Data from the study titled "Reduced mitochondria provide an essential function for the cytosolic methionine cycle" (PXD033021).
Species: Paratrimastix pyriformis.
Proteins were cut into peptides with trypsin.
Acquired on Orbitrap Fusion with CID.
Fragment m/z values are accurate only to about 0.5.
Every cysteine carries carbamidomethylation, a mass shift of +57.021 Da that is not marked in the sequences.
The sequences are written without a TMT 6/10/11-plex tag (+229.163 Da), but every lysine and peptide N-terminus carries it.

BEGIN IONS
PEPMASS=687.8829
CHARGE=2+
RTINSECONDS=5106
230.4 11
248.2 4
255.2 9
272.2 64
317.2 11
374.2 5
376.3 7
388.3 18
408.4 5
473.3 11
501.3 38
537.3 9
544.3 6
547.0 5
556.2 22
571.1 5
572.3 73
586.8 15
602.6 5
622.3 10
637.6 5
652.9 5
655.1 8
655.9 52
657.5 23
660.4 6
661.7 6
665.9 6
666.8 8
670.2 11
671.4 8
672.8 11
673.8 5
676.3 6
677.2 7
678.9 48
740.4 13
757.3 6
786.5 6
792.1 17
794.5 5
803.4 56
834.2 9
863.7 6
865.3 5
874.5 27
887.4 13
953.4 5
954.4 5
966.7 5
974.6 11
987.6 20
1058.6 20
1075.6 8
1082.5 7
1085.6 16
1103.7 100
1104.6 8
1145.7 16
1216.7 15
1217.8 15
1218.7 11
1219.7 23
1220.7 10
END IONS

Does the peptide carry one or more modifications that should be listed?
None.

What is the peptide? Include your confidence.
SALAPAFSEPR, 0.99

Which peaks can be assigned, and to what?
b9 at 1103.7, b4 at 572.3, y2 at 272.2, y7 at 803.4, p-H2O 2+ at 678.9, b3 at 501.3, y8 at 874.5, y10 at 1058.6, y9 at 987.6, b2 at 388.3, b9-H2O at 1085.6, b7 at 887.4, b6 at 740.4, a3 at 473.3, b1 at 317.2, b8 at 974.6, y2-NH3 at 255.2, b9 iso1 at 1104.6, a9 at 1075.6, y7-NH3 at 786.5, a4 at 544.3

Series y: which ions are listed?
y2, y7, y8, y9 and y10.

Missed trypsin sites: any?
No.

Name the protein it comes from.
Xanthine dehydrogenase (PAPYR_7482, A0ABQ8UD14), residues 721 to 731.

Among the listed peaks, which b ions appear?
b1, b2, b3, b4, b6, b7, b8 and b9.